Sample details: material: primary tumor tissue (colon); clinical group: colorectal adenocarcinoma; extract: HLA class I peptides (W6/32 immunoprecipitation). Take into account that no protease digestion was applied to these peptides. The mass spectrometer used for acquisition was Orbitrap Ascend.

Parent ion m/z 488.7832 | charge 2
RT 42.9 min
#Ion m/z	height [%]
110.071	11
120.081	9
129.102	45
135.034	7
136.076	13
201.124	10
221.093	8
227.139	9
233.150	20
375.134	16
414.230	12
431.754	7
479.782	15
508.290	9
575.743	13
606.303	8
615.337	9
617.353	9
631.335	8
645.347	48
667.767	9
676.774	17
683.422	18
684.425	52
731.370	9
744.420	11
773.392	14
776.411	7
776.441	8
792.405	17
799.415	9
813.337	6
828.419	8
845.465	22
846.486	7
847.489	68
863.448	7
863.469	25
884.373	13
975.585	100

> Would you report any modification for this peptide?
No, none.

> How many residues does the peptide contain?
It contains 9 residues.

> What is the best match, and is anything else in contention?
ISHVAHVTI - confident, 99%

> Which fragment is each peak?
immonium H	110.071
b2	201.124
y2	233.150
b8-18(2+)	414.230
p-18(2+)	479.782
b5	508.290
a6	617.353
b6	645.347
b7	744.420
y7	776.441
b8	845.465
y8	863.469

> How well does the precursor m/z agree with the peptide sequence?
The theoretical m/z is 488.7824, which gives an error of +1.7 ppm.

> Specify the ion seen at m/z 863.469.
The peak at m/z 863.469 belongs to y8, i.e. the last 8 residues (SHVAHVTI), charge 1+.